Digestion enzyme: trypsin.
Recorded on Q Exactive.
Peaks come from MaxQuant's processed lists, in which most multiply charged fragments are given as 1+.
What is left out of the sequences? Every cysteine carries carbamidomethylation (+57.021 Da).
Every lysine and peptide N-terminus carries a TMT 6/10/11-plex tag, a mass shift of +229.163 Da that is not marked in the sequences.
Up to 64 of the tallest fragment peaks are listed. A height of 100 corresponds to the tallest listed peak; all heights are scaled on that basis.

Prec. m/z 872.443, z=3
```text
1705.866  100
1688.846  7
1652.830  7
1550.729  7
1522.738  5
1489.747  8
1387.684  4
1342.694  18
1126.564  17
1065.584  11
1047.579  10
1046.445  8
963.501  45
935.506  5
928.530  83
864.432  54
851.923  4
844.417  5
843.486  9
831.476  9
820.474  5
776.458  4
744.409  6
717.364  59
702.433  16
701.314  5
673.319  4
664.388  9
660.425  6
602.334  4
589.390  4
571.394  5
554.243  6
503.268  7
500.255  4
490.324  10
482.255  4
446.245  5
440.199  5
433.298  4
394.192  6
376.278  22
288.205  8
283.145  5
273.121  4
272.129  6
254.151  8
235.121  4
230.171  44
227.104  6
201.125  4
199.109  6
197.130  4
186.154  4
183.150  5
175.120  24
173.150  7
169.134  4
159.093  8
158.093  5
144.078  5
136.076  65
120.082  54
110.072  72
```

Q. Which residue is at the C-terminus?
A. Arginine, i.e. R.

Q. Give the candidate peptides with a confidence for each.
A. SQ[Deamidated]GVDFVYFGGYHPEMGLLLR
ID confidence: 0.98

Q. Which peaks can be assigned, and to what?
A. 175.120: y1; 288.205: y2; 571.394: y5; 702.433: y6; 831.476: y7; 928.530: y8; 1065.584: y9; 1342.694: y12; 1652.830: y14; 446.245: b2; 503.268: b3; 602.334: b4; 717.364: b5; 864.432: b6; 963.501: b7; 1126.564: b8; 1387.684: b11; 1550.729: b12; 158.093: y1-NH3; 1047.579: y9-H2O; 935.506: a7; 1522.738: a12; 199.109: internal PE-CO; 227.104: internal PE; 235.121: internal HP; 110.072: immonium H; 120.082: immonium F; 136.076: immonium Y; 230.171: tag ion

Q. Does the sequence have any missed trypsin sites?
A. None were missed.

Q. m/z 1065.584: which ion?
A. Ion y9 is the peak at m/z 1065.584: the last 9 residues (HPEMGLLLR), charge 1+.